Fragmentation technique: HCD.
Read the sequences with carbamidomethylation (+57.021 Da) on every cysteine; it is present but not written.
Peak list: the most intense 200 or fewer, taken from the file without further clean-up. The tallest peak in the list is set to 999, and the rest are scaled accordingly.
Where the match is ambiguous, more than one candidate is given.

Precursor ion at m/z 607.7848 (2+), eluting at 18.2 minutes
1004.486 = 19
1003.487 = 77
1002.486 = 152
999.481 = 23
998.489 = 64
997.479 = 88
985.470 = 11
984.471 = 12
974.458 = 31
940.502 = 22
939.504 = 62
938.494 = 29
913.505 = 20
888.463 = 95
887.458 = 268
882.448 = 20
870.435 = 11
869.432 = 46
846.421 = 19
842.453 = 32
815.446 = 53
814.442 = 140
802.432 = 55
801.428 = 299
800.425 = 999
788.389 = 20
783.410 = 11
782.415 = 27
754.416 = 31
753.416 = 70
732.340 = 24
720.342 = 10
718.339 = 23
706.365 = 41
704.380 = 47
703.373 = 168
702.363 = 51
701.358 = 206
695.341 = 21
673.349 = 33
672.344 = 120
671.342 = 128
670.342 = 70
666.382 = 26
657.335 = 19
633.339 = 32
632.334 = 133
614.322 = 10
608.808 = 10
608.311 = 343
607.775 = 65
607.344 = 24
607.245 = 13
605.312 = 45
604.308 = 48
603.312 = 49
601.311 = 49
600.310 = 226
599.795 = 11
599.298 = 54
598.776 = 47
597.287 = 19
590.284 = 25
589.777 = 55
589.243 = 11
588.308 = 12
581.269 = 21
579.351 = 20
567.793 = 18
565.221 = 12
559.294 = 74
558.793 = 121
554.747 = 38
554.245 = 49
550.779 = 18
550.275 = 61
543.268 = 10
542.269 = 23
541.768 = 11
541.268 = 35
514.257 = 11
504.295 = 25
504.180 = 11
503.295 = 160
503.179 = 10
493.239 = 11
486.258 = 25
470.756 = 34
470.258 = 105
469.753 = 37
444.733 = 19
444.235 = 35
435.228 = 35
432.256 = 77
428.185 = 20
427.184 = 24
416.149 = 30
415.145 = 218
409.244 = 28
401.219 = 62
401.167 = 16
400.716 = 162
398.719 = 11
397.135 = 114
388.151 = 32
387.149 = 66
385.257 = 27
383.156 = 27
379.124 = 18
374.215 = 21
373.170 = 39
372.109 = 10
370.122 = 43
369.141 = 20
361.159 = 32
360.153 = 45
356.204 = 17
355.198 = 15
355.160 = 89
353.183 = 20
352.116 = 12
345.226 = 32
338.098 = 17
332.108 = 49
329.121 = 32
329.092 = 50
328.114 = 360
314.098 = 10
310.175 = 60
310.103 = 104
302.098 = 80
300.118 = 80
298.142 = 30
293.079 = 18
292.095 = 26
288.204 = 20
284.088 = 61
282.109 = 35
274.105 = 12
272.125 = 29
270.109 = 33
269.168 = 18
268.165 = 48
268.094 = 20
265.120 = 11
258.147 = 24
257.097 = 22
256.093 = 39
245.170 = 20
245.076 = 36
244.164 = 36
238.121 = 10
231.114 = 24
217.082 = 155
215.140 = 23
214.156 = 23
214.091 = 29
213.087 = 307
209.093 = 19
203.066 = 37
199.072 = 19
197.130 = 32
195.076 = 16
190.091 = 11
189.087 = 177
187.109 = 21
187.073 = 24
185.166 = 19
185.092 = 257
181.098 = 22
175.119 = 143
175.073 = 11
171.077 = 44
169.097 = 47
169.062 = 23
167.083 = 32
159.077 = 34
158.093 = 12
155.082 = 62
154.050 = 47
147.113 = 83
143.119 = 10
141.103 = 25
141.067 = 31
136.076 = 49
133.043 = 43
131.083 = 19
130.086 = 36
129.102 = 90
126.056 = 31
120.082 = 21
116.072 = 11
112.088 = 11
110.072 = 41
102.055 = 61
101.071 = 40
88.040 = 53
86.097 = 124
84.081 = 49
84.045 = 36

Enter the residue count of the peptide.
It contains 12 residues.

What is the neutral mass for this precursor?
The calculation (m/z − 1.00728) × 2 returns 1213.555 Da.

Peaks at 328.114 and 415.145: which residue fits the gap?
For a gap of 87.031, the match is serine (S), with residue mass 87.032.

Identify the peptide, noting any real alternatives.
{"DPDSPAEASGLR": "very strong"}

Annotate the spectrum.
175.119 = y1 +R, 288.204 = y2 +L, 345.226 = y3 +G, 432.256 = y4 +S, 503.295 = y5 +A, 632.334 = y6 +E, 703.373 = y7 +A, 800.425 = y8 +P, 400.716 = y8(2+), 887.458 = y9 +S, 444.235 = y9(2+), 1002.486 = y10 +D, 550.275 = y11(2+) +P, 213.087 = b2 +DP, 328.114 = b3 +D, 415.145 = b4 +S, 158.093 = y1-NH3, 614.322 = y6-H2O, 782.415 = y8-H2O, 435.228 = y9-H2O(2+), 984.471 = y10-H2O, 541.268 = y11-H2O(2+), 195.076 = b2-H2O, 310.103 = b3-H2O, 397.135 = b4-H2O, 565.221 = b6-H2O, 88.040 = a1, 185.092 = a2, 300.118 = a3, 387.149 = a4, 598.776 = p-H2O(2+), 131.083 = internal AS-CO, 141.067 = internal AS-H2O, 141.103 = internal PA-CO, 159.077 = internal AS, 169.097 = internal PA, 175.073 = internal DS-CO, 203.066 = internal DS, 258.147 = internal SGL, 272.125 = internal AEA, 298.142 = internal PAE, 84.045 = Imm-E-H2O, 86.097 = Imm-L/I, 102.055 = Imm-E, 112.088 = Imm-R-NH3, 214.091 = b2 13C, 329.121 = b3 13C, 388.151 = a4 13C, 401.219 = y8(2+) 13C, 416.149 = b4 13C, 444.733 = y9(2+) 13C, 504.295 = y5 13C, 541.768 = y11-H2O(2+) 13C, 550.779 = y11(2+) 13C, 633.339 = y6 13C, 704.380 = y7 13C, 801.428 = y8 13C, 802.432 = y8 13C2, 888.463 = y9 13C, 985.470 = y10-H2O 13C, 1003.487 = y10 13C, 1004.486 = y10 13C2

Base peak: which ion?
The ion y8 accounts for m/z 800.425: the last 8 residues (PAEASGLR), charge 1+.

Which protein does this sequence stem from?
Na(+)/H(+) exchange regulatory cofactor NHE-RF1 (NHERF1, O14745), residues 183 to 194.

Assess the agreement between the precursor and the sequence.
The theoretical value, m/z 607.7860, yields a relative error of -2.0 ppm.

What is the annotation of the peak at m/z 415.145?
m/z 415.145: b4, the first 4 residues (DPDS), charge 1+.